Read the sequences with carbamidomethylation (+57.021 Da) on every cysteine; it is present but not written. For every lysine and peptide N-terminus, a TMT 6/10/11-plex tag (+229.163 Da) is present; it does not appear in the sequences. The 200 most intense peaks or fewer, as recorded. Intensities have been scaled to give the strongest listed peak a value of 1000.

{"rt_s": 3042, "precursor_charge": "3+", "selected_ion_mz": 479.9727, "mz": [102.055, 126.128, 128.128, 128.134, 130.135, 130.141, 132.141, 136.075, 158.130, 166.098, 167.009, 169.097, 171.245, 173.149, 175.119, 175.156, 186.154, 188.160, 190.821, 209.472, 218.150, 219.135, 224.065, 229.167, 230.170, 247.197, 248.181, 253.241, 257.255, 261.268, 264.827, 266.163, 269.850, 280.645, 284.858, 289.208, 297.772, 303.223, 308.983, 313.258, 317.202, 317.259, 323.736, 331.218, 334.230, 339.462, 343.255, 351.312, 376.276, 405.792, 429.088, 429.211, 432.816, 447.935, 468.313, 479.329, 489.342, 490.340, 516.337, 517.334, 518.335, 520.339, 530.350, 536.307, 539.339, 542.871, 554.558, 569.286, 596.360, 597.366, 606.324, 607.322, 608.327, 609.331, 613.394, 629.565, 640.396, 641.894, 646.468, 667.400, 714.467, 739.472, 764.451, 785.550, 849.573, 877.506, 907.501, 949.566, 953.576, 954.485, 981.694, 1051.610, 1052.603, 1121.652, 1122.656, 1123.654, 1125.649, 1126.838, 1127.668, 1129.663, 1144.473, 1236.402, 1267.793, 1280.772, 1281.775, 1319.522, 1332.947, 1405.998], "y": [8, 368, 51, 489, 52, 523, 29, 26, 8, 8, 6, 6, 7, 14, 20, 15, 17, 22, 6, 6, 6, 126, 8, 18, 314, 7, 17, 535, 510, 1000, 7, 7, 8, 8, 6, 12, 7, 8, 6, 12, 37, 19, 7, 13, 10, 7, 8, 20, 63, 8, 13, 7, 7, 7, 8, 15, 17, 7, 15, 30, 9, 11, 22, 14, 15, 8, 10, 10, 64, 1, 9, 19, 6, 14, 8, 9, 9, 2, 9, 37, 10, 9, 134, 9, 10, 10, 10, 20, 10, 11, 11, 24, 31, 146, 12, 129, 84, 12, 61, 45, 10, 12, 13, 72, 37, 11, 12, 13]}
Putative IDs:
  SKPAGYK 90%
Molecular formula: C58[13C]12H115N12[15N]3O16
Matched intensity: 37%
Bond coverage: 6 of 6
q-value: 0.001
Protein match: CASP2 and RIPK1 domain containing adaptor with death domain (MGAL_10B031505, A0A8B6GUH2)
Location: 65-71
Observed mass: 1436.896 Da
Peaks accounted for: 130.141 reporter ion | 128.134 reporter ion | 126.128 reporter ion | 230.170 tag ion | 764.451 y(5) | 596.360 y(3) | 376.276 y(1) | 130.135 reporter ion | 128.128 reporter ion | 667.400 y(4) | 317.202 b(1) | 136.075 imm(Y) | 539.339 y(2) | 289.208 a(1) | 646.468 a(2) | 597.366 y(3) 13C

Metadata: Organism(s): Mytilus galloprovincialis. Conditions of this sample: run type: fraction series; material: gills; mixed conditions: control, solvent control (acetone) and TDCPP 10 µg/L at 7 and 28 days; extract: high pH reversed-phase peptide fraction; fraction: fraction 7. The peptides come from proteins digested with trypsin. Mass spectrometer: LTQ Orbitrap Elite.